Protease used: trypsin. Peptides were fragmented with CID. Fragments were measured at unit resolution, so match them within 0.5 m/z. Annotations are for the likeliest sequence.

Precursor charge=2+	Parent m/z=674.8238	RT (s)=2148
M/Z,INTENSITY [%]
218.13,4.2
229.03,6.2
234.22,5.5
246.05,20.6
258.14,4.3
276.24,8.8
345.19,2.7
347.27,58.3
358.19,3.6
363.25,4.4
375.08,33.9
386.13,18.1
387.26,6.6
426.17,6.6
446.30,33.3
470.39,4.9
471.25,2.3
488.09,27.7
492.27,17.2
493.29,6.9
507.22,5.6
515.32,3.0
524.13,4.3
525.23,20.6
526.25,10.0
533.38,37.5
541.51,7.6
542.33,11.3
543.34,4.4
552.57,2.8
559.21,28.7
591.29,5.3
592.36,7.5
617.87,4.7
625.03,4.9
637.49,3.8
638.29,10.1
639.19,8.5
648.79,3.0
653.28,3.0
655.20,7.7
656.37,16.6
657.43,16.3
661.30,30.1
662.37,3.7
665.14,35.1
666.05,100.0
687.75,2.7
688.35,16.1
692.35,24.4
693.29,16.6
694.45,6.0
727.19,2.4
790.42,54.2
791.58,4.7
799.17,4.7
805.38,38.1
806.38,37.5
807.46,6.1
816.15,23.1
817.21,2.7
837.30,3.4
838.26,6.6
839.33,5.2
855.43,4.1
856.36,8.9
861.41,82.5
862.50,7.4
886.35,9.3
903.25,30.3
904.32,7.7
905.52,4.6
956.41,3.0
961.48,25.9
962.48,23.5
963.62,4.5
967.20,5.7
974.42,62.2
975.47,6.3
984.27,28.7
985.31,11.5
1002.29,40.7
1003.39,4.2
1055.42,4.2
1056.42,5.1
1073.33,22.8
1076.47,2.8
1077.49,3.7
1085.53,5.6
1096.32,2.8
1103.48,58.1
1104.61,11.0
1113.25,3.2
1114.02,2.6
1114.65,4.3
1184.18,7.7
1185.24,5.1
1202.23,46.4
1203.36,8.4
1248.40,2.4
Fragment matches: a2+ = 218.13, b2-NH3+ = 229.03, b2+ = 246.05, y2-H2O+ = 258.14, y2+ = 276.24, y3+ = 347.27, b3-NH3+ = 358.19, b3+ = 375.08, y4+ = 446.30, b4+ = 488.09, y5+ = 533.38, b5-NH3+ = 542.33, b5-NH3+ 13C = 543.34, b5+ = 559.21, y6+ = 661.30, y6+ 13C = 662.37, prec-H2O++ = 666.05, b6+ = 688.35, y7+ = 790.42, y7+ 13C = 791.58, b7-NH3+ = 799.17, b7+ = 816.15, b7+ 13C = 817.21, y8+ = 861.41, y8+ 13C = 862.50, b8-NH3+ = 886.35, b8+ = 903.25, b8+ 13C = 904.32, y9-H2O+ = 956.41, y9+ = 974.42, y9+ 13C = 975.47, b9-H2O+ = 984.27, b9-H2O+ 13C = 985.31, b9+ = 1002.29, b9+ 13C = 1003.39, b10-H2O+ = 1055.42, b10-NH3+ = 1056.42, b10+ = 1073.33, y10-H2O+ = 1085.53, y10+ = 1103.48, y10+ 13C = 1104.61, b11+ = 1202.23, b11+ 13C = 1203.36
Suggested sequence: NMELAEQSVAEK (99%)
Monoisotopic mass: 1347.6340 Da; Precursor error: -0.7 ppm; Matched intensity: 65%; Bonds covered: 10 of 11; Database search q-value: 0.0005; Taxon: Butyrivibrio fibrisolvens; Measured neutral mass: 1347.633 Da